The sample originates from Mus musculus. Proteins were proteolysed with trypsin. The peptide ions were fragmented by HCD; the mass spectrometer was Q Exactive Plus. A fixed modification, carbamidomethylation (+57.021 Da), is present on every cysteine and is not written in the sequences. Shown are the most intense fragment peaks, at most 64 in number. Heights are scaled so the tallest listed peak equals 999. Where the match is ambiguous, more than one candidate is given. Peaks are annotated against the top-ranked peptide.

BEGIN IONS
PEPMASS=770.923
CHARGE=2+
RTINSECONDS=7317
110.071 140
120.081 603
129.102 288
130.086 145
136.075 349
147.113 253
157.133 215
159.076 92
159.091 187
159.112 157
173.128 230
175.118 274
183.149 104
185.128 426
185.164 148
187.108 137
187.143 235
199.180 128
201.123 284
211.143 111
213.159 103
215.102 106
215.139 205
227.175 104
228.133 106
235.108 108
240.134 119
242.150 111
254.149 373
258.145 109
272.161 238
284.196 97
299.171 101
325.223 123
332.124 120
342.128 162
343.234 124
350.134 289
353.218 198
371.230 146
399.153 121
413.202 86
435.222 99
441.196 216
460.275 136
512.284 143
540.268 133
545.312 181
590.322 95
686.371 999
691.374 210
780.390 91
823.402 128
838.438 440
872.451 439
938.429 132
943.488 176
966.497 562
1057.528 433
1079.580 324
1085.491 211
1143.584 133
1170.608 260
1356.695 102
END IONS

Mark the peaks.
y1 = 147.113, y4 = 460.275, y6 = 686.371, y7 = 872.451, y8 = 943.488, y9 = 1057.528, y10 = 1170.608, b2 = 185.128, b3 = 272.161, b4 = 371.230, y1-H2O = 129.102, y1-NH3 = 130.086, b3-H2O = 254.149, b4-H2O = 353.218, b8-NH3 = 838.438, a2 = 157.133, a4 = 343.234, internal-ASV-H2O = 240.134, internal-ASV = 258.145, internal-LNA = 299.171, internal-PED = 342.128, internal-PEDV = 441.196, internal-PEDVV = 540.268, imm W = 159.091

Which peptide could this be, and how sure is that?
IASVLNAWPEDVVK (prob. 0.99)

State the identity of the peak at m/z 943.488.
m/z 943.488 is identified as y8, representing the last 8 residues (AWPEDVVK), charge 1+.

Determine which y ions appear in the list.
y1, y4, y6, y7, y8, y9 and y10.